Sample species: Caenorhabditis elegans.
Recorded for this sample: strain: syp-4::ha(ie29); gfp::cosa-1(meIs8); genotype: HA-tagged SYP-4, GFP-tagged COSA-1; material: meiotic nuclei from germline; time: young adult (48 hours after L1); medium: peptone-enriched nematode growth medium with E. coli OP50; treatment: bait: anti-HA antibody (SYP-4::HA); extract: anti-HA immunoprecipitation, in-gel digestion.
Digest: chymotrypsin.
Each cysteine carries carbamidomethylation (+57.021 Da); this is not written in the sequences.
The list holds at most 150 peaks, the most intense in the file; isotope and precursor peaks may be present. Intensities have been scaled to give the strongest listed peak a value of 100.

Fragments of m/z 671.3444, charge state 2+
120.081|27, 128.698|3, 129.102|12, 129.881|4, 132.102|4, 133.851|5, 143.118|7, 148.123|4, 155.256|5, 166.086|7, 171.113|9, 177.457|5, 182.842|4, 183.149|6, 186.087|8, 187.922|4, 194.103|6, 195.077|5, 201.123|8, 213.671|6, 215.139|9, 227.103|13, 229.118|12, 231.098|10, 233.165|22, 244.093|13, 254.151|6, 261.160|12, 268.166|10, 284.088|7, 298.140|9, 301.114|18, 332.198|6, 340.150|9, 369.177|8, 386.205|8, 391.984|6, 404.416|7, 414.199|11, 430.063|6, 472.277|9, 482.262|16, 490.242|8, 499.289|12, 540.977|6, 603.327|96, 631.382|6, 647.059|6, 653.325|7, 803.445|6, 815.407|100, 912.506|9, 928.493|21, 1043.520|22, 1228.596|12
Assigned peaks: y6 815.407 | y4 603.327 | y8 1043.520 | y7 928.493 | int GQD 301.114 | int QD 244.093 | int DL 229.118 | y10 1228.596 | b4 414.199 | b2 171.113 | int GQ 186.087 | int DL-CO 201.123 | a4 386.205 | a2 143.118 | y1 132.102
Candidate: LGQDLPDWREL
Posterior probability: 99%
Elemental formula: C60H92N16O19 | Monoisotopic mass: 1340.6725 Da | Precursor mass error: +1.3 ppm | Matched intensity: 52% | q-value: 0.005 | From protein: glucuronosyltransferase (ugt-29, H2L0C9) | Order taken from the database: P6-D7, W8-E10